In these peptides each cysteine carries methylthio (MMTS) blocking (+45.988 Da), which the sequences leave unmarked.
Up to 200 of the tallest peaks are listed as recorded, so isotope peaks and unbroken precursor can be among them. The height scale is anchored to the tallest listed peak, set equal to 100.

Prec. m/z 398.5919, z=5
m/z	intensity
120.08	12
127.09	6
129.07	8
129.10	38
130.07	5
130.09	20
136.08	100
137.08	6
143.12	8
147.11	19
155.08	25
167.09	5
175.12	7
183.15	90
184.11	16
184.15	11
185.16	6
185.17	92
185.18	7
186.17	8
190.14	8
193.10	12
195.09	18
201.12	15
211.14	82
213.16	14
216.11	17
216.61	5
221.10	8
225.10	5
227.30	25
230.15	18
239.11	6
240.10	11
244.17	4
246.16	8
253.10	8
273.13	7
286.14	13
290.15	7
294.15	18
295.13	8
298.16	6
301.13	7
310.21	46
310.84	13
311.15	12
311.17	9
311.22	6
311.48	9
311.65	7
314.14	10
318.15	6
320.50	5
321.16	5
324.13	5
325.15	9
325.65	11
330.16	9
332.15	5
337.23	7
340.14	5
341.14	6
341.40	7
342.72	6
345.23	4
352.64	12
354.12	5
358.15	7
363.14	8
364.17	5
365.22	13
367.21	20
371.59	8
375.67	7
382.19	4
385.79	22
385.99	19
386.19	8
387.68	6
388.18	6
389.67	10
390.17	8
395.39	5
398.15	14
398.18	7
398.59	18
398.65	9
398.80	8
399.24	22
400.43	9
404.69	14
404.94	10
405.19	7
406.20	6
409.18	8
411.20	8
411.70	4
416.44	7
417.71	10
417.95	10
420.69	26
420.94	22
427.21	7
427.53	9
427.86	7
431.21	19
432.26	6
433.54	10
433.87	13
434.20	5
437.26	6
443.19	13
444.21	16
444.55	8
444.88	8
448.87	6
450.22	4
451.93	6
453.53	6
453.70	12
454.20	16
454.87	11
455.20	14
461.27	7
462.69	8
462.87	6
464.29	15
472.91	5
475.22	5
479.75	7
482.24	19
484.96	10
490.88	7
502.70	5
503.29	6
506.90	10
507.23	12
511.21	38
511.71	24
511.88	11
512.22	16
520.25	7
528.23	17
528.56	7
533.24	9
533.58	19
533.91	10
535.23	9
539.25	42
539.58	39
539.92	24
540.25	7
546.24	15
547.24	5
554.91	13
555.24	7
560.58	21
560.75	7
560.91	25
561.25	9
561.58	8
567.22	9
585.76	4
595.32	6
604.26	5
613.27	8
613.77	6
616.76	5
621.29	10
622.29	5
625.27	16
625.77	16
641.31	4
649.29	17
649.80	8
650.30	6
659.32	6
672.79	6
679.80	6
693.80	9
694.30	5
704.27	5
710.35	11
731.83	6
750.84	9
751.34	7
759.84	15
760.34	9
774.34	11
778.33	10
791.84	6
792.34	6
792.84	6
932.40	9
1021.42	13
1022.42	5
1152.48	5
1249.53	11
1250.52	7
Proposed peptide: PLVPGYHGHEQDIDHM(ox)K (prob. 0.95)
Monoisotopic mass: 1987.9210 Da
Precursor error: +1.0 ppm
Matched intensity: 42%
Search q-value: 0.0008
Neutral mass: 1987.923 Da
Stretches of unproven order: P1-L2, G8-H9, E10-Q11
Marked peaks: 147.11: y1 +K, 294.15: y2 +M(ox), 431.21: y3 +H, 216.11: y3(2+), 546.24: y4 +D, 659.32: y5 +I, 330.16: y5(2+), 774.34: y6 +D, 387.68: y6(2+), 613.27: y10(2+), 409.18: y10(3+), 454.87: y11(3+) +H, 791.84: y13(2+) +GY, 528.23: y13(3+), 560.58: y14(3+) +P, 211.14: b2 +PL, 310.21: b3 +V, 464.29: b5 +PG, 479.75: b9(2+), 444.21: b12(3+) +EQD, 520.25: b14(3+) +ID, 129.10: y1-18, 130.09: y1-17, 230.15: y2-64, 367.21: y3-64, 184.11: y3-64(2+), 482.24: y4-64, 595.32: y5-64, 641.31: y5-18, 298.16: y5-64(2+), 321.16: y5-18(2+), 710.35: y6-64, 443.19: y7-17(2+), 507.23: y8-18(2+), 604.26: y10-18(2+), 672.79: y11-18(2+), 759.84: y13-64(2+), 183.15: a2, 385.79: p-64(5+), 398.59: p(5+), 318.15: internal PGY, 324.13: internal GHE, 332.15: internal HGH, 358.15: internal GYH, 455.20: internal PGYH, 649.29: internal PGYHGH, 136.08: imm. Y, 137.08: imm. Y 13C, 184.15: a2 13C, 216.61: y3(2+) 13C, 385.99: p-64(5+) 13C, 386.19: p-64(5+) 13C2, 398.80: p(5+) 13C, 444.55: b12(3+) 13C, 444.88: b12(3+) 13C2, 528.56: y13(3+) 13C, 547.24: y4 13C, 560.91: y14(3+) 13C, 561.25: y14(3+) 13C2, 561.58: y14(3+) 13C3, 613.77: y10(2+) 13C, 760.34: y13-64(2+) 13C, 792.34: y13(2+) 13C, 792.84: y13(2+) 13C2

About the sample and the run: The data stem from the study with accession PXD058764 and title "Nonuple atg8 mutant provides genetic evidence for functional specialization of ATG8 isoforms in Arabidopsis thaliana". Taxon: Arabidopsis thaliana. Sample conditions: strain: Col-0; material: seedlings, 7-day-old; extract: streptavidin pull-down of biotinylated proteins, on-bead trypsin digest. The protease here was trypsin. MS/MS on Orbitrap Exploris 480, fragmentation by HCD.